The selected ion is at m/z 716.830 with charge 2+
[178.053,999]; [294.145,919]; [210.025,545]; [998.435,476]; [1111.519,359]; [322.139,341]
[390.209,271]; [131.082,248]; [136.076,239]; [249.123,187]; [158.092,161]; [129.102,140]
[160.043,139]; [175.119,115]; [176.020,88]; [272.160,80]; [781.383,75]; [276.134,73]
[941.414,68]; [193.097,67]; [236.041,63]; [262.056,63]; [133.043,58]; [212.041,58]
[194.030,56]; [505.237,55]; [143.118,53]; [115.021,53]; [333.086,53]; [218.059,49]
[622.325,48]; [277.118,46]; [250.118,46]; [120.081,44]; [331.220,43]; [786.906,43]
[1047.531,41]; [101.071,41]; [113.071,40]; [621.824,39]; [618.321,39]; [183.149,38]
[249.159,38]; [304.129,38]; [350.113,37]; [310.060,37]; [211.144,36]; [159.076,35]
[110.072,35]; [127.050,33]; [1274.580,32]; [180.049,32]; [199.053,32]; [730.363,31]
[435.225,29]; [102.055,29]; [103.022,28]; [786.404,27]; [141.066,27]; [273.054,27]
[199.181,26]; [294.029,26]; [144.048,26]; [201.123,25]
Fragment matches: 131.082 (a1) | 133.043 (immonium C(cam)) | 136.076 (immonium Y) | 158.092 (y1-NH3) | 159.076 (b1) | 175.119 (y1) | 218.059 (int GC(+57.02)) | 294.145 (a2) | 304.129 (b2-H2O) | 322.139 (b2) | 390.209 (y4) | 435.225 (b3) | 505.237 (y5) | 618.321 (y6) | 781.383 (y7) | 941.414 (y8) | 998.435 (y9) | 1111.519 (y10) | 1274.580 (y11)
Best match: (+57.02)-TYIGC(+57.02)YIDSGAR
P(correct): 80%
Alternatives: something else (confidence 20%)

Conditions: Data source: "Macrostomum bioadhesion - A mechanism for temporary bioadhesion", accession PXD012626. Species sampled: Macrostomum lignano. The sample was digested using trypsin. Fragmentation: HCD; instrument: Q Exactive.